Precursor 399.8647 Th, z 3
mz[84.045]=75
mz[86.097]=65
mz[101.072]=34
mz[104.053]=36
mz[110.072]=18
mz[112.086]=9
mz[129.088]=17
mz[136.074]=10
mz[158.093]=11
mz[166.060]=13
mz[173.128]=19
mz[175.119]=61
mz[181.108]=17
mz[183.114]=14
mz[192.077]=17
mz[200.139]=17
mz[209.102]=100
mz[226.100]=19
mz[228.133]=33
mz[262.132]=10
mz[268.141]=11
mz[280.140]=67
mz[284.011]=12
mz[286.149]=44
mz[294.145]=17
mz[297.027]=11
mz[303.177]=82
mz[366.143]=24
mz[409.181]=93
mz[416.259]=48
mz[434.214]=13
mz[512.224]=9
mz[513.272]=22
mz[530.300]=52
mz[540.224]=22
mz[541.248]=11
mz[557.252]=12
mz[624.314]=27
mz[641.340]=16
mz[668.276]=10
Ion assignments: y1 at 175.119, y2 at 303.177, y3 at 416.259, y4 at 530.300, b2 at 209.102, b3 at 280.140, b4 at 409.181, b5 at 540.224, b6 at 668.276, y1-NH3 at 158.093, y2-NH3 at 286.149, y4-NH3 at 513.272, y5-NH3 at 641.340, b3-H2O at 262.132, a2 at 181.108, a5 at 512.224, int(NI-CO) at 200.139, int(NI) at 228.133, immonium E-H2O at 84.045, immonium L/I at 86.097, immonium Q at 101.072, immonium M at 104.053, immonium H at 110.072, immonium R-NH3 at 112.086
Candidate peptides:
1) AHAEMQNIQR (confidence 99%)
Mods: none; Calculated mass: 1196.5720 Da; Protein match: Protein GrpE (grpE, Q04LY1); Neutral mass: 1196.572 Da; Residues whose order the peaks leave open: A1-H2

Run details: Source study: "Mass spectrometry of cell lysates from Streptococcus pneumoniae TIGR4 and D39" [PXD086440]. The study covers Streptococcus pneumoniae TIGR4 and Streptococcus pneumoniae D39. Cell lysates of Streptococcus pneumoniae strains TIGR4, a TIGR4 prp deletion mutant and D39 were fractionated by size-exclusion chromatography to identify an unknown protease. Protein bands from SDS-PAGE of the collected fractions were excised and identified by LC-MS/MS. Sample details: strain: D39; genotype: wild type; material: cell lysate; extract: size-exclusion fractions 4-5, >10 kDa, SDS-PAGE band. The protease here was trypsin. The data come from Q Exactive HF.